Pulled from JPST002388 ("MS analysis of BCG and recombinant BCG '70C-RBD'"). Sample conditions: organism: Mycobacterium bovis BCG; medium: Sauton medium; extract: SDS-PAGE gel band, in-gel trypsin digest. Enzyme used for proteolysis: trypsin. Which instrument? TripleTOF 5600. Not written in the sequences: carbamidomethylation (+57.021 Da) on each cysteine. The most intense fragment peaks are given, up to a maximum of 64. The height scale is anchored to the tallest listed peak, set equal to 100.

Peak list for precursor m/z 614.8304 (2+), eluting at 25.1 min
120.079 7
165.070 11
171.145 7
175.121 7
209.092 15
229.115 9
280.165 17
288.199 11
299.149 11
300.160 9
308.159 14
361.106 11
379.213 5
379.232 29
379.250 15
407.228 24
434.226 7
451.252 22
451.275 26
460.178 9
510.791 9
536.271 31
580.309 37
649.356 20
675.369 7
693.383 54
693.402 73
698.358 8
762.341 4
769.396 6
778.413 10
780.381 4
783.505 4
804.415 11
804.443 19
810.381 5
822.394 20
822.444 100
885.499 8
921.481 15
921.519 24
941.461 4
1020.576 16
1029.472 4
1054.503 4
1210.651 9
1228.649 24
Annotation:
y1: 175.121
b2: 209.092
a3: 280.165
y2: 288.199
b3: 308.159
a4: 379.232
b4: 407.228
y3: 451.275
y8^2: 510.791
b5: 536.271
y4: 580.309
b6: 649.356
y5-18: 675.369
y5: 693.402
b7: 778.413
y6-18: 804.415
y6: 822.444
y7: 921.519
b8: 941.461
y8: 1020.576
Call: (pyro)-QPVVELEYLR
P(correct): 0.99
Mods: cyclisation to pyroglutamate on the N-terminus; Chemical formula: C57H89N13O17; Precursor error: -3.0 ppm; Residues the ladder does not order: Q1-P2